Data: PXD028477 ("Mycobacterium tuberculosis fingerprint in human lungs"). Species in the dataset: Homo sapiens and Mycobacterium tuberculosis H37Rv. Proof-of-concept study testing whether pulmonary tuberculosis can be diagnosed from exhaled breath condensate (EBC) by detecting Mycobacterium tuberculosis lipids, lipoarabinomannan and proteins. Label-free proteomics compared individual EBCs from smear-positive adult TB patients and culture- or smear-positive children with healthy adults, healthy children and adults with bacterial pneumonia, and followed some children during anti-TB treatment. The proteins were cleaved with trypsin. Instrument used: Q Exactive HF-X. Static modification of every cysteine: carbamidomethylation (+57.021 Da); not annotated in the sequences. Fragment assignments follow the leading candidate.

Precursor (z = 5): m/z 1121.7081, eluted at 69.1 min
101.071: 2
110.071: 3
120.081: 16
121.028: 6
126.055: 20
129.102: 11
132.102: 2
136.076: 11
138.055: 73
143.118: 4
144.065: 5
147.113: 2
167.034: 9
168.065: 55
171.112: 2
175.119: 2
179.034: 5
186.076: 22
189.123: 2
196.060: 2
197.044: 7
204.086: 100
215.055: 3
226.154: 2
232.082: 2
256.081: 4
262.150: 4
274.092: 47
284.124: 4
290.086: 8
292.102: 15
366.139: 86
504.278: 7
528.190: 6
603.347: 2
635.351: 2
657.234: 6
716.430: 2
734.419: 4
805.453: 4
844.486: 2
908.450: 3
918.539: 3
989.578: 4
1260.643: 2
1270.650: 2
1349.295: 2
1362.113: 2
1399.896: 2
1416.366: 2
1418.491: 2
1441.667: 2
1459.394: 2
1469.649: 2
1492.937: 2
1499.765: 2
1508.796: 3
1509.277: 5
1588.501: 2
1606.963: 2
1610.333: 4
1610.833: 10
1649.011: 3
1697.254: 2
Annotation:
immonium Q	101.071
immonium H	110.071
immonium F	120.081
immonium Y	136.076
ox HexNAc fragment	138.055
int(AV-CO)	143.118
ox HexNAc fragment	144.065
ox HexNAc-2H2O	168.065
int(AV)	171.112
y1	175.119
ox HexNAc-H2O	186.076
ox HexNAc	204.086
y2	262.150
ox HexHexNAc	366.139
y4	504.278
ox Hex2HexNAc	528.190
y5	603.347
b6	635.351
y6	716.430
b7	734.419
b8	805.453
y7	844.486
b9	918.539
b10	989.578
Y0(2+)	1508.796
Y1(2+)	1610.333
Y1(2+) isotope	1610.833
Assignment: VVHAVEVALATFNAESNGSYLQLVEISR with an N-glycan of about 2588 Da, composition not settled
Assignment confidence: high, 90%
Runners-up: none
Observed mass: 5603.504 Da